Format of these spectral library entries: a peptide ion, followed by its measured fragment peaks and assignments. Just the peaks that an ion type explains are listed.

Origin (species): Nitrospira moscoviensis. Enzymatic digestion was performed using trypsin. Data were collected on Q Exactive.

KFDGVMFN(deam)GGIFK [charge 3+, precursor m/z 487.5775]
1. 104.053 / 26 = imm. M
2. 120.080 / 100 = imm. F
3. 129.102 / 52 = y1-H2O
4. 130.086 / 29 = y1-NH3
5. 147.112 / 33 = y1
6. 228.133 / 5 = internal-GGI
7. 261.155 / 13 = y5²⁺
8. 276.169 / 6 = b2
9. 294.179 / 14 = y2
10. 373.189 / 5 = b3-H2O
11. 457.719 / 6 = y8²⁺
12. 519.287 / 9 = a5
13. 521.305 / 9 = y5
14. 547.291 / 11 = b5
15. 636.334 / 18 = y6
16. 783.393 / 7 = y7
Match probability: 99%